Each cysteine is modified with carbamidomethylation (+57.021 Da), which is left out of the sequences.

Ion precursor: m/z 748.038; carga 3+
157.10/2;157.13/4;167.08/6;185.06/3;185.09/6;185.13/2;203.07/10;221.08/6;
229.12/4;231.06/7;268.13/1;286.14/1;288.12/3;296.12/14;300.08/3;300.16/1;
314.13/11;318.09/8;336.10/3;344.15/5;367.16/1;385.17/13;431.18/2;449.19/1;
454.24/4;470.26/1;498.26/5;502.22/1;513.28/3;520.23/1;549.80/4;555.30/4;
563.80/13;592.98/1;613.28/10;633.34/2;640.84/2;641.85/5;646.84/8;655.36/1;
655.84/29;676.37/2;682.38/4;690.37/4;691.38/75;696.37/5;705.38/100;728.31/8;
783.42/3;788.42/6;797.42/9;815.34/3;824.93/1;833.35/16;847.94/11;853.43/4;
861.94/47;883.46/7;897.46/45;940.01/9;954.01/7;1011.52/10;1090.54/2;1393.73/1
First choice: RAPETRSQVTPSVPSEALDDS, 99%
PTMs: none; Theoretical neutral mass: 2241.0873 Da; Bonds covered: 10 of 20; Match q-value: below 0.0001; Order not shown by the fragments: R1-E4, T5-V9, P11-S12, P14-S15, D20-S21
Assigned peaks:
157.10/2 [int PS-CO];157.13/4 [int AL-CO];167.08/6 [int PS-H2O];185.06/3 [unassigned];185.09/6 [int PS];185.13/2 [int AL];203.07/10 [y(2)-H2O];221.08/6 [y(2)];
229.12/4 [int LD];231.06/7 [int DD];268.13/1 [int TPS-H2O];286.14/1 [int TPS];288.12/3 [int SEA];296.12/14 [int PSE-H2O];300.08/3 [unassigned];300.16/1 [int ALD];
314.13/11 [int PSE];318.09/8 [y(3)-H2O];336.10/3 [y(3)];344.15/5 [int LDD];367.16/1 [unassigned];385.17/13 [int PSEA];431.18/2 [y(4)-H2O];449.19/1 [y(4)];
454.24/4 [b(4)];470.26/1 [unassigned];498.26/5 [int PSEAL];502.22/1 [y(5)-H2O];513.28/3 [b(9)(2+)];520.23/1 [y(5)];549.80/4 [unassigned];555.30/4 [unassigned];
563.80/13 [b(10)(2+)];592.98/1 [unassigned];613.28/10 [int PSEALD];633.34/2 [unassigned];640.84/2 [unassigned];641.85/5 [unassigned];646.84/8 [b(12)-H2O(2+)];655.36/1 [unassigned];
655.84/29 [b(12)(2+)];676.37/2 [unassigned];682.38/4 [unassigned];690.37/4 [unassigned];691.38/75 [unassigned];696.37/5 [b(13)-H2O(2+)];705.38/100 [b(13)(2+)];728.31/8 [unassigned];
783.42/3 [unassigned];788.42/6 [b(15)-H2O(2+)];797.42/9 [b(15)(2+)];815.34/3 [y(8)-H2O];824.93/1 [unassigned];833.35/16 [y(8)];847.94/11 [unassigned];853.43/4 [b(16)-NH3(2+)];
861.94/47 [b(16)(2+)];883.46/7 [unassigned];897.46/45 [b(17)(2+)];940.01/9 [unassigned];954.01/7 [b(18)(2+)];1011.52/10 [b(19)(2+)];1090.54/2 [unassigned];1393.73/1 [unassigned]

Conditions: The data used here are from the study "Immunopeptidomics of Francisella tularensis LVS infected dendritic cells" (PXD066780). There was no protease digestion in this experiment. Instrument = Q Exactive.